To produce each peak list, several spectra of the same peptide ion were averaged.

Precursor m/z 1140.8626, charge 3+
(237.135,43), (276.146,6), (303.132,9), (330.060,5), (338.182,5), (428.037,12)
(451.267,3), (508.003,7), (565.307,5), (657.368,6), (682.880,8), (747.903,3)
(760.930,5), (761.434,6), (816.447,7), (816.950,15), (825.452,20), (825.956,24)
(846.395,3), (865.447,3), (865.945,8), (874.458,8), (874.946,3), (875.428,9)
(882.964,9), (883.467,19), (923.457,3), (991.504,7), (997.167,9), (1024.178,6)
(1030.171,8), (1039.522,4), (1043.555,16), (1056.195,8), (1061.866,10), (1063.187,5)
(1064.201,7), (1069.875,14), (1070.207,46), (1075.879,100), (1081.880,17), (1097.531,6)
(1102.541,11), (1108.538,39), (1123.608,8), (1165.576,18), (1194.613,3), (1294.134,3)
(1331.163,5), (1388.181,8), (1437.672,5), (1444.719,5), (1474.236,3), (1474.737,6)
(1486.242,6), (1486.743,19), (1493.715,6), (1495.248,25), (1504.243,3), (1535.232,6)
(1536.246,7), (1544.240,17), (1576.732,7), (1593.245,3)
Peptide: HVTLNGS[+79.9663]EESIITDDERPFVAH[+79.9663]RPSAVQR (prob. 55%); else HVTLNGSEES[+79.9663]IITDDERPFVAH[+79.9663]RPSAVQR (prob. 25%); else HVTLNGSEESIIT[+79.9663]DDERPFVAH[+79.9663]RPSAVQR (prob. 10%)
Fragment annotation (first sequence):
ion	m/z
y6	657.368
y12	1444.719
y14^2+	865.447
b2	237.135
b3	338.182
b4	451.267
b5	565.307

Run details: Material from Escherichia coli was analysed. Fragmentation technique: HCD.